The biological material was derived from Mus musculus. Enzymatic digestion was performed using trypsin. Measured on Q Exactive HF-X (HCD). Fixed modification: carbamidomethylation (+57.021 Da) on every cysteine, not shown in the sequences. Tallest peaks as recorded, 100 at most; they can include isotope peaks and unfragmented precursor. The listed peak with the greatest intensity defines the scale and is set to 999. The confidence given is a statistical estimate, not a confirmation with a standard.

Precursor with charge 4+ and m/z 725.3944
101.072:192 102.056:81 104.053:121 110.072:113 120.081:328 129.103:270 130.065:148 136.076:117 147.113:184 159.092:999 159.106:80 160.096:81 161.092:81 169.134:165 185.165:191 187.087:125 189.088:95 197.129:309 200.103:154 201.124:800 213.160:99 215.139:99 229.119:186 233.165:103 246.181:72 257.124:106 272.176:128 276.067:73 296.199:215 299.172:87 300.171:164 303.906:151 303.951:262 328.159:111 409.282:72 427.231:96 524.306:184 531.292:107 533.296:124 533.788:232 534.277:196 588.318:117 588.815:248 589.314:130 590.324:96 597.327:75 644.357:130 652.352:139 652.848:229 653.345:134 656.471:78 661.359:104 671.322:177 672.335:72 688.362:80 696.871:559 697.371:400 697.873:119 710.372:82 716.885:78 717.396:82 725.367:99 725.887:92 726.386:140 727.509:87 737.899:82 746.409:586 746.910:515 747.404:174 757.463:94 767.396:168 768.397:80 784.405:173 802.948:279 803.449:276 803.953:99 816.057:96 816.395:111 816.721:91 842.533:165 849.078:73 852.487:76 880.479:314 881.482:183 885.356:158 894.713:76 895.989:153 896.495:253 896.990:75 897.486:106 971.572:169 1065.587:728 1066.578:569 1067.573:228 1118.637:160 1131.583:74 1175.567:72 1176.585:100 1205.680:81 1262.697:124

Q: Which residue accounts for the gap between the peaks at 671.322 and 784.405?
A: They sit 113.083 apart, and that matches leucine or isoleucine (L/I) (residue mass 113.084).

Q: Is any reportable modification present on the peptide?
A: None.

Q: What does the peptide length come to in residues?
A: A total of 26 residues.

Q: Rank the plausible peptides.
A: {"DIPVVIDADGLWLVAQQPALIHSYHK": 0.99}

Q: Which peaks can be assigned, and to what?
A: 159.09 immonium W, 201.12 a2, 1065.59 y9, 746.41 y13++, 696.87 y12++, 746.91 y13++ isotope, 697.37 y12++ isotope, 880.48 y7-NH3, 197.13 internal PV, 802.95 y14++, 803.45 y14++ isotope, 129.10 y1-H2O, 896.50 y15++ isotope, 588.82 y10-NH3++, 652.85 y11-NH3++, 296.20 internal PVV, 534.28 y4, 101.07 immonium Q, 185.17 internal VI-CO, 229.12 b2, 147.11 y1, 524.31 b5, 881.48 y7-NH3 isotope, 671.32 y5, 784.41 y6, 767.40 y6-NH3, 169.13 internal PV-CO, 300.17 internal LW, 200.10 internal AQ, 895.99 y15++, 652.35 y11-H2O++, 653.35 y11-NH3++ isotope, 589.31 y10-NH3++ isotope, 272.18 internal LW-CO, 533.30 y9++, 697.87 y12++ 2nd isotope, 136.08 immonium Y, 588.32 y10-H2O++, 110.07 immonium H, 328.16 internal AQQ, 257.12 internal QQ, 897.49 y7, 661.36 y11++, 213.16 internal VI, 803.95 y14++ 2nd isotope, 427.23 internal VAQQ, 299.17 internal VAQ, 737.90 y13-NH3++, 160.10 immonium W isotope, 688.36 y12-NH3++, 768.40 y6-NH3 isotope, 896.99 y15++ 2nd isotope, 597.33 y10++, 1131.58 y20++, 409.28 internal IPVV

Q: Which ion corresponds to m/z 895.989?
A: The ion y15++ gives the peak at m/z 895.989; it corresponds to the last 15 residues (WLVAQQPALIHSYHK), charge 2+.

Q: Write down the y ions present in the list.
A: y1, y4, y5, y6, y7, y9, y10, y11, y12, y13, y14, y15 and y20.